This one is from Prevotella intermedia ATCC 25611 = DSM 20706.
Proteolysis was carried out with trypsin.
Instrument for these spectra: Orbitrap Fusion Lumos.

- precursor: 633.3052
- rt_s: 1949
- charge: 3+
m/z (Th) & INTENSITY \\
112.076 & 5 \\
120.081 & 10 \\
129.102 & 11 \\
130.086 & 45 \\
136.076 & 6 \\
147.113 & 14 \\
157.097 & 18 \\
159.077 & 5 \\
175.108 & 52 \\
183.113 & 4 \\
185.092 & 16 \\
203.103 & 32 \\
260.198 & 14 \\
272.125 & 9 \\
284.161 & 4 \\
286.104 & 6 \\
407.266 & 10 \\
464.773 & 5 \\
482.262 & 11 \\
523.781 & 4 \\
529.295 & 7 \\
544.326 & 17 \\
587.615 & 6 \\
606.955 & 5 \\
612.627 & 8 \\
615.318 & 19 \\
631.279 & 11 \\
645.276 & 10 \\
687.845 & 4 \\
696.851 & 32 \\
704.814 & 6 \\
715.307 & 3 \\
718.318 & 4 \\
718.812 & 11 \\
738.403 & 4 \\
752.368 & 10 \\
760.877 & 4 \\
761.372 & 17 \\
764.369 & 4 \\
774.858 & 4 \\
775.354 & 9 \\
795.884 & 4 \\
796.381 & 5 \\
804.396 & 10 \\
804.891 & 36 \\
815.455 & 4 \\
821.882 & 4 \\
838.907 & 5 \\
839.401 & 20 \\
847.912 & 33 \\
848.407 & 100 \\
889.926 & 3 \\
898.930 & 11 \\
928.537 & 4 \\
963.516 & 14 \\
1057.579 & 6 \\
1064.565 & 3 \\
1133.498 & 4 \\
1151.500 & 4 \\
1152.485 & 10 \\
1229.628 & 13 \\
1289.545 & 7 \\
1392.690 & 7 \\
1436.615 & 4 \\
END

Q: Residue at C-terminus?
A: Lysine, symbol K.

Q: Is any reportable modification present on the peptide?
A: The answer is yes: deamidation on Q5.

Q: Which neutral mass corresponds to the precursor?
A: 1896.894 Da, which is the difference m/z − 1.00728 multiplied by 3.

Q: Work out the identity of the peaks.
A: 147.113 -> y1 +K, 260.198 -> y2 +L, 407.266 -> y3 +F, 544.326 -> y4 +H, 815.455 -> y6 +RD, 928.537 -> y7 +L, 464.773 -> y7^2+, 1057.579 -> y8 +E, 529.295 -> y8^2+, 1229.628 -> y10 +GD, 615.318 -> y10^2+, 1392.690 -> y11 +Y, 696.851 -> y11^2+, 761.372 -> y12^2+ +Q[+0.9840], 804.891 -> y13^2+ +S, 848.407 -> y14^2+ +S, 898.930 -> y15^2+ +T, 203.103 -> b2 +TT, 129.102 -> y1-H2O, 130.086 -> y1-NH3, 687.845 -> y11-H2O^2+, 752.368 -> y12-H2O^2+, 795.884 -> y13-H2O^2+, 796.381 -> y13-NH3^2+, 839.401 -> y14-H2O^2+, 889.926 -> y15-H2O^2+, 185.092 -> b2-H2O, 272.125 -> b3-H2O, 175.108 -> a2, 120.081 -> F immonium, 136.076 -> Y immonium

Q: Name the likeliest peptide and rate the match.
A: TTSSQ[+0.9840]YGDELRDHFLK (95%)

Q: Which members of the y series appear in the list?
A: y1, y2, y3, y4, y6, y7, y8, y10, y11, y12, y13, y14 and y15.

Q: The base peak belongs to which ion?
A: At m/z 848.407 the ion is y14^2+, which denotes the last 14 residues (SSQYGDELRDHFLK), charge 2+.

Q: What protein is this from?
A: Probable zinc protease pqqL (PI172_0425, A0AAD1BGP7), residues 405 to 420; the same sequence is also encoded elsewhere (other genes: 13).

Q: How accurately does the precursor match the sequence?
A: The mass error is +4.4 ppm, as the calculated m/z is 633.3024.